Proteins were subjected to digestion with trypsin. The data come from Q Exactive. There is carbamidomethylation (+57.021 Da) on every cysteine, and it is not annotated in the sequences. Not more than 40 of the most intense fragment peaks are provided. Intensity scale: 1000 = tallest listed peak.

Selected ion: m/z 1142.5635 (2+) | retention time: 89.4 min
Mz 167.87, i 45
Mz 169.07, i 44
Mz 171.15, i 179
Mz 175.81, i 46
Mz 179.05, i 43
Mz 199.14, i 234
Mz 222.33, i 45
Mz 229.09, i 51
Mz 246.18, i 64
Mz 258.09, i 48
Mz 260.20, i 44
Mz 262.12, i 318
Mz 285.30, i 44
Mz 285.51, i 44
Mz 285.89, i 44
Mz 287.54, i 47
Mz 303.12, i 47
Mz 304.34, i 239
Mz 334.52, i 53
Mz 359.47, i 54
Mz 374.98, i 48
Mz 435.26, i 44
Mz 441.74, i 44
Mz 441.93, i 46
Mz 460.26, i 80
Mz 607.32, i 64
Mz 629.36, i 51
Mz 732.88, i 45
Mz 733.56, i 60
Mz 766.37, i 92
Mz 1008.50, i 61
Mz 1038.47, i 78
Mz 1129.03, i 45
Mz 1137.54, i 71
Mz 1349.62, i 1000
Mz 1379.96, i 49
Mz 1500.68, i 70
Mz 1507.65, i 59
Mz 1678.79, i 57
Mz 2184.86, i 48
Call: VVFNFNTLPDEELNNYEVK (good)
PTMs: none
Formula: C104H154N24O34
Calculated monoisotopic mass: 2283.1059 Da
Cleavages seen: 8 of 18
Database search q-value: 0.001
Observed mass: 2283.112 Da
Peak assignments: 171.15 = a2, 199.14 = b2, 229.09 = int(NN), 246.18 = y2, 262.12 = int(FN), 460.26 = b4, 607.32 = b5, 766.37 = y6, 1008.50 = y8, 1137.54 = y9, 1349.62 = y11